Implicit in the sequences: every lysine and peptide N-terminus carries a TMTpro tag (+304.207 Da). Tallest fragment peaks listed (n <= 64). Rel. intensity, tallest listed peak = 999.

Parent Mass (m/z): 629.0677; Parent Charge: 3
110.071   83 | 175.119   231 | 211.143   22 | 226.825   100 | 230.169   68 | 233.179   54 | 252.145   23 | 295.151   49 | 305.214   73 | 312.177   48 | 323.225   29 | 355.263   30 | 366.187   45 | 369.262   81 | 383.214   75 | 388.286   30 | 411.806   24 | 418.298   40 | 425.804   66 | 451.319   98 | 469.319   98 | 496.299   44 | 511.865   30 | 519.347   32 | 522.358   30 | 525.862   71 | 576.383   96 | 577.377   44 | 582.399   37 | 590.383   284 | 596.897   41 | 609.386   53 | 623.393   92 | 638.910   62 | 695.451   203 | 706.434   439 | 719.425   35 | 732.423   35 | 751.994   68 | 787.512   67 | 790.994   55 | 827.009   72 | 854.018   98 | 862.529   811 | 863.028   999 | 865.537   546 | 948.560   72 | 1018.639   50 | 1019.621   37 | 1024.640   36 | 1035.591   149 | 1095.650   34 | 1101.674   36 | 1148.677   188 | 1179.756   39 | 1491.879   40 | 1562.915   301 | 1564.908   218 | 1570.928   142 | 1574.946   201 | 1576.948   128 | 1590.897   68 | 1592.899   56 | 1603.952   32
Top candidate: KLSLEPLIAHR
Match confidence: 0.99
Could also be: none found
Formula: C74[13C]14H151N19[15N]4O21
Calculated mass: 1884.1806 Da
Matched intensity: 36%
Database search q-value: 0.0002
Measured neutral mass: 1884.181 Da
Assigned peaks: y1+ +R = 175.119 | y2+ +H = 312.177 | y3+ +A = 383.214 | y4+ +I = 496.299 | y5+ +L = 609.386 | y6+ +P = 706.434 | y8+ +LE = 948.560 | y9+ +S = 1035.591 | y10+ +L = 1148.677 | b1++ +K = 369.262 | b2++ +L = 425.804 | b3++ +S = 469.319 | b4++ +L = 525.862 | b5+ +E = 1179.756 | b5++ = 590.383 | b6++ +P = 638.910 | b7++ +L = 695.451 | b8++ +I = 751.994 | b9++ +A = 787.512 | y2-NH3+ = 295.151 | y3-NH3+ = 366.187 | prec-NH3+++ = 623.393 | imm. H = 110.071 | tag ion = 305.214

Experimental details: Enzymatic digestion was performed using trypsin. MS instrument: Orbitrap Fusion Lumos.